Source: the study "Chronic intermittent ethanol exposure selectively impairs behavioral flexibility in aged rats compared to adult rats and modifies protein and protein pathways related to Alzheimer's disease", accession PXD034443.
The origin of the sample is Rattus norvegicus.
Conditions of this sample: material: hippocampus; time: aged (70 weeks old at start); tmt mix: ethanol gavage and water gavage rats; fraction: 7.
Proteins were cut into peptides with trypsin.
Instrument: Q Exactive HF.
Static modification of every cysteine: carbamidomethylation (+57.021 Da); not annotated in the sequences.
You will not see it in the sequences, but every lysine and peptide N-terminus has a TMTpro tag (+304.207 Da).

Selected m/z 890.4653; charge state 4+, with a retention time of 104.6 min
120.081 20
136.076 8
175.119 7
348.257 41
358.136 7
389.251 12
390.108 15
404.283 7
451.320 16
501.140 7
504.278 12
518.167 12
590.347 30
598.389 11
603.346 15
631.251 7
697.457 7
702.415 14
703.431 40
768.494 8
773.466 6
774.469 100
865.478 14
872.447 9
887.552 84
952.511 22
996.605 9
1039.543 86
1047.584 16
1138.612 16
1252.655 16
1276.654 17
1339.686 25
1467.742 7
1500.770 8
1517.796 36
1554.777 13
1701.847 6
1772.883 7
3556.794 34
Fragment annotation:
175.119,y1 +R
389.251,y3 +LT
504.278,y4 +D
603.346,y5 +V
702.415,y6 +V
865.478,y7 +Y
952.511,y8 +S
1039.543,y9 +S
1138.612,y10 +V
1252.655,y11 +N
1339.686,y12 +S
1467.742,y13 +Q
1554.777,y14 +S
1701.847,y15 +F
1772.883,y16 +A
404.283,b1 +V
590.347,b3 +AD
703.431,b4 +L
774.469,b5 +A
887.552,b6 +I
1047.584,b7 +C
1276.654,b9 +ND
1517.796,b11 +QL
1500.770,b11-17
358.136,int(NDQ)
390.108,int(CND)
518.167,int(CNDQ)
120.081,imm F
136.076,imm Y
Match: VADLAICNDQLIGVAFSQSNVSSYVVDLTR (99%)
Modified residues: only the fixed ones; Chemical formula: C149[13C]7H253N39[15N]2O51S; Calculated mass: 3557.8360 Da; Error: -1.1 ppm; Intensity explained: 81%; Taxon: Rattus norvegicus; Neutral mass: 3557.832 Da; Order not fixed by the main ion series: A2-D3, N8-D9, Q10-L11, I12-V14, L28-T29